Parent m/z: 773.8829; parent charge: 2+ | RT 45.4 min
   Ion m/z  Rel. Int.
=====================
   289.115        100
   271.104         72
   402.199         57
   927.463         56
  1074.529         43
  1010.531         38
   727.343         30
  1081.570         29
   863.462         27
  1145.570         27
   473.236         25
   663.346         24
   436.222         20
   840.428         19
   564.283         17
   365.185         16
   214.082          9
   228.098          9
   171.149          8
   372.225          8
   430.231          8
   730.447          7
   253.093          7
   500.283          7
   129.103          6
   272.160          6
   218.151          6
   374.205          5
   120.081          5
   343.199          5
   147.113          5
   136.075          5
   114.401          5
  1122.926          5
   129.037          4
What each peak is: 147.11 [y1 +K], 218.15 [y2 +A], 365.19 [y3 +M[+15.9949]], 436.22 [y4 +A], 564.28 [y5 +Q], 727.34 [y6 +Y], 840.43 [y7 +L], 927.46 [y8 +S], 1074.53 [y9 +F], 1145.57 [y10 +A], 289.12 [b3 +[+43.0058]-STG], 402.20 [b4 +L], 473.24 [b5 +A], 129.10 [y1-H2O], 372.23 [y4-CH4SO], 500.28 [y5-CH4SO], 663.35 [y6-CH4SO], 863.46 [y8-CH4SO], 1010.53 [y9-CH4SO], 1081.57 [y10-CH4SO], 214.08 [b2-H2O], 271.10 [b3-H2O], 374.21 [a4], 272.16 [int TGL], 343.20 [int TGLA], 120.08 [F immonium], 136.08 [Y immonium]
Top hit: [+43.0058]-STGLAFSLYQAM[+15.9949]AK
Estimated confidence: probable
PTMs: carbamylation on the N-terminus and oxidation on M12 | From protein: Serpin H1 (Serpinh1, P19324) | Protein's organism: Mus musculus

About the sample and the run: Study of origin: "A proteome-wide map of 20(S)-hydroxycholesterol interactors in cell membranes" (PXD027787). Sample: Mus musculus. Sample conditions: strain: NIH3T3; material: cell lysate; extract: biotinylated 20(S)-hydroxycholesterol probe pulldown. The peptides come from proteins digested with trypsin. For these spectra the fragmentation method was HCD.